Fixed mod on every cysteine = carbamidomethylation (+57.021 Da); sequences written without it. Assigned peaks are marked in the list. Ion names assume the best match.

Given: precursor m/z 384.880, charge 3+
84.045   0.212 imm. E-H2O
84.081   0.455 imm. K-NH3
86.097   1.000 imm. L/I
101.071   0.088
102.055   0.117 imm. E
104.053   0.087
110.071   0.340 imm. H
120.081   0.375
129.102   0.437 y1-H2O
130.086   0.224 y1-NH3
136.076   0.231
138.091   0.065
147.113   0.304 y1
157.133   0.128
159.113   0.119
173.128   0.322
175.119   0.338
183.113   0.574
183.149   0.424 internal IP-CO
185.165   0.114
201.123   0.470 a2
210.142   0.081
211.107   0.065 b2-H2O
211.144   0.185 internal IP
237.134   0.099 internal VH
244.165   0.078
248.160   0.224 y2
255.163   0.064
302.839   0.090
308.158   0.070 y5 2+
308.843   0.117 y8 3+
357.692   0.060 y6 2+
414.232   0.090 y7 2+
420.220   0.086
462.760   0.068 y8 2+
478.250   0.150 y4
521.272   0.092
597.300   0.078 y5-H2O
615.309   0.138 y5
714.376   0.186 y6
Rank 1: DIPLVHTETK, probability 85% / EVPIVHTETK, probability 5%
Another sequence also explains some of the peaks.
Formula: C51H85N13O17 | Calculated mass: 1151.6186 Da | Intensity explained: 65% | Observed mass: 1151.618 Da

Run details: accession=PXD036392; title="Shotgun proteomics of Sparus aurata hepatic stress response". Species sampled: Sparus aurata. The sample: material: liver; trial: overcrowding; time: 54 days. The peptides come from proteins digested with trypsin. Run on Q Exactive.